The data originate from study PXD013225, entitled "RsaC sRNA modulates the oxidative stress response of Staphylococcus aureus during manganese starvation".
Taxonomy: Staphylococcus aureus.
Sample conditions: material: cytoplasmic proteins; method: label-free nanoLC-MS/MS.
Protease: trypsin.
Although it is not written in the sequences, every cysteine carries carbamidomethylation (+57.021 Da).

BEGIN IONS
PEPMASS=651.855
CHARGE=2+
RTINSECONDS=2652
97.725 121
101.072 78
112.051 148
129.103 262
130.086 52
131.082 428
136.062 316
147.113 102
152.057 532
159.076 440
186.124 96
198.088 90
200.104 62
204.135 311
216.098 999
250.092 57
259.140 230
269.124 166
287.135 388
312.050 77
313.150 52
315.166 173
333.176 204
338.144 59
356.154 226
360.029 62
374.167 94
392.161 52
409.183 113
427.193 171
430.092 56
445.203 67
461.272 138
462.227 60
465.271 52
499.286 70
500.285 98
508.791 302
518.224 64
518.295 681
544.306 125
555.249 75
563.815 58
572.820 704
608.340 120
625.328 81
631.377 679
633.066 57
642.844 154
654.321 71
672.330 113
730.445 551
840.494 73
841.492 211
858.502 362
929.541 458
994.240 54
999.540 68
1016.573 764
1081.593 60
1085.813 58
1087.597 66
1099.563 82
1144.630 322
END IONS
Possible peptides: {"SAGASAQVLGKEGK": "99%"}
Backbone bonds with an ion: 13 of 13
Protein match: Large ribosomal subunit protein uL2 (rplB, P60431)
Protein positions: 157-170
Taxon: Staphylococcus aureus
Neutral mass: 1301.695 Da
Residues whose order the peaks leave open: none
Fragment assignments: 101.072 immonium Q, 129.103 y(1)-H2O, 130.086 y(1)-NH3, 131.082 a(2), 147.113 y(1), 159.076 b(2), 186.124 y(2)-H2O, 198.088 b(3)-H2O, 200.104 int AQ, 204.135 y(2), 216.098 b(3), 259.140 a(4), 269.124 b(4)-H2O, 287.135 b(4), 315.166 y(3)-H2O, 333.176 y(3), 356.154 b(5)-H2O, 374.167 b(5), 427.193 b(6)-H2O, 445.203 b(6), 461.272 y(4), 465.271 y(9)(2+), 500.285 y(5)-H2O, 508.791 y(10)(2+), 518.295 y(5), 544.306 y(11)(2+), 555.249 b(7)-H2O, 563.815 y(12)-H2O(2+), 572.820 y(12)(2+), 608.340 y(13)(2+), 631.377 y(6), 642.844 precursor-H2O(2+), 654.321 b(8)-H2O, 672.330 b(8), 730.445 y(7), 840.494 y(8)-H2O, 858.502 y(8), 929.541 y(9), 999.540 y(10)-NH3, 1016.573 y(10), 1099.563 b(12), 1144.630 y(12)